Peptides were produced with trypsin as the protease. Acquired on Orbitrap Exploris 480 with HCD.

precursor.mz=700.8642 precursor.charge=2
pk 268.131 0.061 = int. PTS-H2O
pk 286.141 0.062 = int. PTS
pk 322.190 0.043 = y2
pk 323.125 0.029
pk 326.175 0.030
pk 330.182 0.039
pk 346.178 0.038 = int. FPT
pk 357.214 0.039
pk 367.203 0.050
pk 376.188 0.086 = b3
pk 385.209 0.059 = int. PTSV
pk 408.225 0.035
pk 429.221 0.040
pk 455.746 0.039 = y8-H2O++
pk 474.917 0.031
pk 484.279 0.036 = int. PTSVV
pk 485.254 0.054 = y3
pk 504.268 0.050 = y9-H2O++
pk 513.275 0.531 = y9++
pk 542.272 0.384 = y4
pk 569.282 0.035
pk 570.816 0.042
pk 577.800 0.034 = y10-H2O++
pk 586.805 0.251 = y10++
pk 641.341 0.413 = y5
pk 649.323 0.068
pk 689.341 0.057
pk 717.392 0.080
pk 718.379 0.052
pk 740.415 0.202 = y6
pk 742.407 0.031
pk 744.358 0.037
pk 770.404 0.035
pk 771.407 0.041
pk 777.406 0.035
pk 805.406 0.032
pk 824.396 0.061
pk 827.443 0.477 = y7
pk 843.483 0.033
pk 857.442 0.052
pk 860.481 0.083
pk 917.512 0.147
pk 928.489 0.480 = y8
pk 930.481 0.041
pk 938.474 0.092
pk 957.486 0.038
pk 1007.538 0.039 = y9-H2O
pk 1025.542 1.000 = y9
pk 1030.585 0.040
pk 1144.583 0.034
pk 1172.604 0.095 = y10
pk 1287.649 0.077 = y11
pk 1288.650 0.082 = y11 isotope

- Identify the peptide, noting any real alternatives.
  LDFPTSVVGYFR
Probability correct: 99%